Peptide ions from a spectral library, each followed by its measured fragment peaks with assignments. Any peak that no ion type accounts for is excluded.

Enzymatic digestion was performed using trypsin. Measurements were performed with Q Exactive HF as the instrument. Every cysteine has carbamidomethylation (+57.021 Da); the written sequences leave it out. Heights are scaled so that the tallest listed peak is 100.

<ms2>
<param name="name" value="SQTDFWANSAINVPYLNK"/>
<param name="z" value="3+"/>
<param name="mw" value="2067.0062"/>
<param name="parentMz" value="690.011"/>
<mz_array>147.113 159.091 216.098 261.156 299.172 364.149 374.239 488.252 561.229 634.355 733.421 847.465 960.551 1031.588</mz_array>
<intensity_array>25 26 52 34 5 6 18 14 10 100 17 27 22 6</intensity_array>
<label>"y1" "imm W" "b2" "y2" "internal AIN" "internal TDF" "y3" "internal PYLN" "b5-H2O" "y5" "y6" "y7" "y8" "y9"</label>
</ms2>
Est. probability: 0.99

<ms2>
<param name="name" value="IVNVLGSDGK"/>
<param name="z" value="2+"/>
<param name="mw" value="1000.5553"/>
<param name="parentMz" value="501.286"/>
<mz_array>72.081 84.081 86.097 129.102 147.113 185.165 204.134 213.160 258.145 310.176 313.188 319.160 327.203 373.172 406.193 426.271 445.205 463.214 576.298 675.366 789.409 888.480</mz_array>
<intensity_array>24 10 100 20 11 48 8 18 1 3 3 3 13 1 4 2 2 14 15 4 17 3</intensity_array>
<label>"imm V" "imm K-NH3" "imm L/I" "y1-H2O" "y1" "a2" "y2" "b2" "internal LGS" "b3-NH3" "internal VNV" "y3" "b3" "internal LGSD" "y4" "b4" "y5-H2O" "y5" "y6" "y7" "y8" "y9"</label>
</ms2>
Est. probability: 0.99